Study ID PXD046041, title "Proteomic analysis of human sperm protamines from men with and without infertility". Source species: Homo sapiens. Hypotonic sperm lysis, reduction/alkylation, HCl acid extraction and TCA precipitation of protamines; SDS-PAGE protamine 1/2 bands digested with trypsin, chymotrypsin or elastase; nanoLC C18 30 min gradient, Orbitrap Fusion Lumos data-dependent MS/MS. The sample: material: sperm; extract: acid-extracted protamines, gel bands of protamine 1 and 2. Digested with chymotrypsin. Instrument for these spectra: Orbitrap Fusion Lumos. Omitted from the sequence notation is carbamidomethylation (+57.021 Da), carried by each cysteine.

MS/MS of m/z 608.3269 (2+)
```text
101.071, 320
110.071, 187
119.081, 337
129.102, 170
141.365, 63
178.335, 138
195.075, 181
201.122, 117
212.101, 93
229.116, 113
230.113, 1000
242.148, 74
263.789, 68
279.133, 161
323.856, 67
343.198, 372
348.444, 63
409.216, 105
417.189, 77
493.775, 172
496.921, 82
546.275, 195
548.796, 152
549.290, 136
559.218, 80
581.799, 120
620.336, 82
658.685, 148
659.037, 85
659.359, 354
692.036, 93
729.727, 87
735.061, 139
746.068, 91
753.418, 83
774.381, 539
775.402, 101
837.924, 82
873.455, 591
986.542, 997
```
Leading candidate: TQLVDLHARY [99%]
PTMs: none; Elemental formula: C54H86N16O16; Monoisotopic mass: 1214.6408 Da; Intensity explained: 68%; From protein: Phospholipid hydroperoxide glutathione peroxidase GPX4 (GPX4, P36969); Protein's organism: Homo sapiens; Neutral mass: 1214.639 Da
Labelled peaks: Q immonium at 101.071, H immonium at 110.071, internal DL-CO at 201.122, b2-H2O at 212.101, internal DL at 229.116, b2 at 230.113, internal QL at 242.148, b3 at 343.198, y3 at 409.216, y8^2 at 493.775, y4 at 546.275, y9-H2O^2 at 548.796, y9-NH3^2 at 549.290, y5 at 659.359, y6 at 774.381, y7 at 873.455, y8 at 986.542